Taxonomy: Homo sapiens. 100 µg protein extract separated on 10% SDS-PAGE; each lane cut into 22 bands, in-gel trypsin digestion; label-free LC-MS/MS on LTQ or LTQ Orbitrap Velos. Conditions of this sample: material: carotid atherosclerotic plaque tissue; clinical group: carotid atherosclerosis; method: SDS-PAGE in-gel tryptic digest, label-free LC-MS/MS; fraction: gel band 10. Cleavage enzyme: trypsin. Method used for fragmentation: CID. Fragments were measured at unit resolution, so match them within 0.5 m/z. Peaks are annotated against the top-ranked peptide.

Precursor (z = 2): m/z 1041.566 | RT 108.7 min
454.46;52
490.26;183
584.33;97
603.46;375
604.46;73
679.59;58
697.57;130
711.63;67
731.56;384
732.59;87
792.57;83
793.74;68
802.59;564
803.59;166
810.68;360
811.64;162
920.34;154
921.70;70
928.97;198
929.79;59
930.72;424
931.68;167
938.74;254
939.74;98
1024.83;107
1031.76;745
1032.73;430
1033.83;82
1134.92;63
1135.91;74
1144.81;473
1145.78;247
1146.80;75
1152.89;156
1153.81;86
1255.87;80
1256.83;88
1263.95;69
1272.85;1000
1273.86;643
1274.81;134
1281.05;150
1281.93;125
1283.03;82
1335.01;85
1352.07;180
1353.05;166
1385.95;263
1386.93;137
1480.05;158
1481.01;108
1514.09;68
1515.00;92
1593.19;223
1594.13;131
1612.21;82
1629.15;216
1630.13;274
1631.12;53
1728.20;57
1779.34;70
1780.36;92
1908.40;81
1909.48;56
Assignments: 603.46 is y4, 731.56 is y5 +Q, 802.59 is y6 +A, 930.72 is y7 +Q, 1031.76 is y8 +T, 1144.81 is y9 +L, 1272.85 is y10 +Q, 1385.95 is y11 +I, 1514.09 is y12 +Q, 1629.15 is y13 +D, 1728.20 is y14 +V, 928.97 is y16^2 +GA, 454.46 is b5, 697.57 is b7 +DQ, 810.68 is b8 +I, 938.74 is b9 +Q, 1152.89 is b11 +LT, 1281.05 is b12 +Q, 1352.07 is b13 +A, 1480.05 is b14 +Q, 1593.19 is b15 +L, 1779.34 is b16 +E[+57.0215], 1255.87 is y10-17, 679.59 is b7-18, 792.57 is b8-18, 921.70 is b9-17, 1134.92 is b11-18, 1135.91 is b11-17, 1263.95 is b12-17, 1335.01 is b13-17, 604.46 is y4+i, 732.59 is y5+i, 803.59 is y6+i, 811.64 is b8+i, 931.68 is y7+i, 939.74 is b9+i, 1145.78 is y9+i, 1153.81 is b11+i, 1273.86 is y10+i, 1281.93 is b12+i, 1353.05 is b13+i, 1386.93 is y11+i, 1481.01 is b14+i, 1594.13 is b15+i, 1780.36 is b16+i
Best candidate: IIGAVDQIQLTQAQLE[+57.0215]ER
Confidence: 55%
Other candidates: IIGAVDQIQLTQAQLEE[+57.0215]R, 35%
From protein: Caveolae-associated protein 1 (CAVIN1, Q6NZI2) | Position in protein: 61-78 | Species: Homo sapiens